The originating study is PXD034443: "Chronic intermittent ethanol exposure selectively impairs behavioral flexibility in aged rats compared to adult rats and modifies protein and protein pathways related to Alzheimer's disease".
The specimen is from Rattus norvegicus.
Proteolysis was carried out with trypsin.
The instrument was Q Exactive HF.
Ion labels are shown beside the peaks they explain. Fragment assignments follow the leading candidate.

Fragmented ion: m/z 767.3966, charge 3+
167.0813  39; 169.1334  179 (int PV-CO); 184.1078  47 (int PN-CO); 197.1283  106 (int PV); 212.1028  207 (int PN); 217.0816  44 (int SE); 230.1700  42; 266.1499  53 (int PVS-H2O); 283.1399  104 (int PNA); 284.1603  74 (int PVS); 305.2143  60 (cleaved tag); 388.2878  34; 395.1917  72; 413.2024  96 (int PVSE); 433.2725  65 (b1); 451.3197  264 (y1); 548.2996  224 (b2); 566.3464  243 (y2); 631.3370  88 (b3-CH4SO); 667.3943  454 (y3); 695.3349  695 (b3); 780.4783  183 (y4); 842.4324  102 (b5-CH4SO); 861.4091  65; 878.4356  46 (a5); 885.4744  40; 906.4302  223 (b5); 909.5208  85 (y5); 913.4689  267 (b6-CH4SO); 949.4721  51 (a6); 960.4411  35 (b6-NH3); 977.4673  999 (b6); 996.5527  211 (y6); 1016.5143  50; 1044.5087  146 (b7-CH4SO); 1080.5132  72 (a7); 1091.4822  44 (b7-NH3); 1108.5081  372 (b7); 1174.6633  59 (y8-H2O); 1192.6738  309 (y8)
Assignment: [+304.2071]-QDM[+15.9949]PNAMPVSELTDK[+304.2071]
Confidence in the match: almost certain
Other contenders: none found
Chemical formula: C85[13C]14H164N20[15N]4O33S2; Calculated mass: 2299.1685 Da; Error: -0.2 ppm; Matched intensity: 95%; Bonds covered: 12 of 14; From protein: ADP-ribosylation factor 5 (Arf5, P84083); Residues: 128-142; Organism: Rattus norvegicus; Measured neutral mass: 2299.168 Da; Stretches of unproven order: P4-N5, P8-V9